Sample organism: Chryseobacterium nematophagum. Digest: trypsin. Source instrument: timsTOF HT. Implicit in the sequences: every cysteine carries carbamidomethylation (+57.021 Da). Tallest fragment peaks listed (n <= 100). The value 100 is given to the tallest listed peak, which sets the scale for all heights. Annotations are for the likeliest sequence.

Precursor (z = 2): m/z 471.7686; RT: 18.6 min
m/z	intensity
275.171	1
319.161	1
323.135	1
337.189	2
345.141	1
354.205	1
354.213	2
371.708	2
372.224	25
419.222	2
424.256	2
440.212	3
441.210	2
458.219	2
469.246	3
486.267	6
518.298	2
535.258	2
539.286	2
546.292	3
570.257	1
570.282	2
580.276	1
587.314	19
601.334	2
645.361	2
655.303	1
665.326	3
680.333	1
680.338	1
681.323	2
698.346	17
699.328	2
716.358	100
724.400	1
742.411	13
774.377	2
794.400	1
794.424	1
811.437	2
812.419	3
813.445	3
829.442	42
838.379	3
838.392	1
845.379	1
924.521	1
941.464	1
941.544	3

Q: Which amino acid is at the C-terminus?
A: Lysine (K)

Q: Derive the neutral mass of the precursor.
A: Using (m/z − 1.00728) × 2, the mass is 941.523 Da.

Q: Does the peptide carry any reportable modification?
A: No reportable modification.

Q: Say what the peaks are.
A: 275.171 = y2, 372.224 = y3, 486.267 = y4, 587.314 = y5, 716.358 = y6, 829.442 = y7, 354.213 = y3-H2O, 698.346 = y6-H2O, 699.328 = y6-NH3, 811.437 = y7-H2O, 812.419 = y7-NH3, 345.141 = int(ETN), 441.210 = int(TNPQ)

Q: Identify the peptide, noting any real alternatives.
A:
* IIETNPQK, 0.99

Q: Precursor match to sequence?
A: The computed m/z is 471.7664; the error is therefore +4.7 ppm.

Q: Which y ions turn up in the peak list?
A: y2, y3, y4, y5, y6 and y7.